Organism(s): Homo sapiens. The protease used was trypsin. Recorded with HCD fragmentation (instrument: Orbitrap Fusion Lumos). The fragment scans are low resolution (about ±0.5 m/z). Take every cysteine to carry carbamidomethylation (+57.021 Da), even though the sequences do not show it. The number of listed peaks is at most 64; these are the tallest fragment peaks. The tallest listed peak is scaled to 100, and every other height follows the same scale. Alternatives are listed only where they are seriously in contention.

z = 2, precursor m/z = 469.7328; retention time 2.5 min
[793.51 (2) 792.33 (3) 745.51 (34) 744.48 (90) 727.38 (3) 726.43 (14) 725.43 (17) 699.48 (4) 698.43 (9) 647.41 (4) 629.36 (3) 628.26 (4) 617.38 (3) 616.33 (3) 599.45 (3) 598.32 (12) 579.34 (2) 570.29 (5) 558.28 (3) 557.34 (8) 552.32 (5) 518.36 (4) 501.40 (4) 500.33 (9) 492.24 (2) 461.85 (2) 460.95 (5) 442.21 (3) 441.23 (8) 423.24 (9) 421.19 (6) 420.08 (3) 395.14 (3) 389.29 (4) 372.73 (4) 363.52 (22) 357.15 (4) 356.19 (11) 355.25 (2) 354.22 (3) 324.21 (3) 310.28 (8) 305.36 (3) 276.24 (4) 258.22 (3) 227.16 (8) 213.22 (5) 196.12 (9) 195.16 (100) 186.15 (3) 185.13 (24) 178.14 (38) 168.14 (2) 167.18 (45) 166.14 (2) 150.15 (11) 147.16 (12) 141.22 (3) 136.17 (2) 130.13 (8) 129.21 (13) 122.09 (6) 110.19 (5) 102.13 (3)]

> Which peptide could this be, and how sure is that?
GHPET[+27.9949]LEK [90%]

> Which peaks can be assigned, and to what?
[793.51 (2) [unassigned] 792.33 (3) [b7] 745.51 (34) [y6 isotope] 744.48 (90) [y6] 727.38 (3) [unassigned] 726.43 (14) [unassigned] 725.43 (17) [unassigned] 699.48 (4) [unassigned] 698.43 (9) [unassigned] 647.41 (4) [y5] 629.36 (3) [unassigned] 628.26 (4) [unassigned] 617.38 (3) [unassigned] 616.33 (3) [unassigned] 599.45 (3) [unassigned] 598.32 (12) [unassigned] 579.34 (2) [unassigned] 570.29 (5) [unassigned] 558.28 (3) [unassigned] 557.34 (8) [unassigned] 552.32 (5) [unassigned] 518.36 (4) [y4] 501.40 (4) [unassigned] 500.33 (9) [y4-18] 492.24 (2) [unassigned] 461.85 (2) [unassigned] 460.95 (5) [unassigned] 442.21 (3) [unassigned] 441.23 (8) [y7^2+] 423.24 (9) [unassigned] 421.19 (6) [b4] 420.08 (3) [unassigned] 395.14 (3) [unassigned] 389.29 (4) [y3] 372.73 (4) [unassigned] 363.52 (22) [unassigned] 357.15 (4) [unassigned] 356.19 (11) [unassigned] 355.25 (2) [unassigned] 354.22 (3) [unassigned] 324.21 (3) [unassigned] 310.28 (8) [unassigned] 305.36 (3) [unassigned] 276.24 (4) [y2] 258.22 (3) [y2-18] 227.16 (8) [unassigned] 213.22 (5) [unassigned] 196.12 (9) [unassigned] 195.16 (100) [b2] 186.15 (3) [unassigned] 185.13 (24) [unassigned] 178.14 (38) [unassigned] 168.14 (2) [unassigned] 167.18 (45) [a2] 166.14 (2) [unassigned] 150.15 (11) [unassigned] 147.16 (12) [y1] 141.22 (3) [unassigned] 136.17 (2) [unassigned] 130.13 (8) [unassigned] 129.21 (13) [y1-18] 122.09 (6) [unassigned] 110.19 (5) [immonium H] 102.13 (3) [unassigned]]

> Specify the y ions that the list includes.
y1, y2, y3, y4, y5, y6 and y7.